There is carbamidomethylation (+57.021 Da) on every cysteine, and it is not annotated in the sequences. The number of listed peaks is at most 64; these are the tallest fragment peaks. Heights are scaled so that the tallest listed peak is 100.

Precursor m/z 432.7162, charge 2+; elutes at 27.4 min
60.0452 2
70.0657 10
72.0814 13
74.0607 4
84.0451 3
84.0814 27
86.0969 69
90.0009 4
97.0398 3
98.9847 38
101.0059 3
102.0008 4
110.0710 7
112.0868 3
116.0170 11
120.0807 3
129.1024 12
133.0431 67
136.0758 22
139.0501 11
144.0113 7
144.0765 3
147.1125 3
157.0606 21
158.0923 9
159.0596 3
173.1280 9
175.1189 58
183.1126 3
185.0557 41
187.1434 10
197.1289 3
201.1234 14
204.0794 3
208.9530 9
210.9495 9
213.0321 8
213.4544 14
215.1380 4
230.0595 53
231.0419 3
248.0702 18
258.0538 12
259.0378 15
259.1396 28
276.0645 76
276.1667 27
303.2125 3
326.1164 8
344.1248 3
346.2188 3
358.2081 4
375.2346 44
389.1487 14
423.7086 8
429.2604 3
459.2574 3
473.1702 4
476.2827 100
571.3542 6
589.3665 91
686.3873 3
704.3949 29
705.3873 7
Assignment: CDLTVTR
Confidence in the match: 99%
Modifications: only the fixed ones
Error: +0.9 ppm
Intensity explained: 66%
Bond coverage: 6 of 6
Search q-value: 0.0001
Observed mass: 863.418 Da
Order not fixed by the main ion series: none
Peak labels:
ion	m/z
y4	476.2827
y5	589.3665
b2	276.0645
imm L/I	86.0969
a1	133.0431
y1	175.1189
y3	375.2346
y6	704.3949
y2-NH3	259.1396
y2	276.1667
a2	248.0702
b3	389.1487
internal TV	201.1234
imm V	72.0814
b2-H2O	258.0538
internal LT-CO	187.1434
internal TV-CO	173.1280
y1-NH3	158.0923
parent-H2O²⁺	423.7086
y5-H2O	571.3542
imm T	74.0607
internal LT	215.1380
y3-NH3	358.2081
imm R-NH3	112.0868
internal TV-H2O	183.1126
y4-NH3	459.2574
y6-H2O	686.3873
internal LT-H2O	197.1289

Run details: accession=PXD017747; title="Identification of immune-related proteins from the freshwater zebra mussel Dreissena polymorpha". The biological material was derived from Dreissena polymorpha. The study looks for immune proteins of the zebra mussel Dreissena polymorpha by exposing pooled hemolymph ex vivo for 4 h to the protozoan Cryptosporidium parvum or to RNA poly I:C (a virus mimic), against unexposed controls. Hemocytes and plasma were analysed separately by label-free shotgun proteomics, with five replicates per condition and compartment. Digestion enzyme: trypsin. Recorded on Q Exactive HF.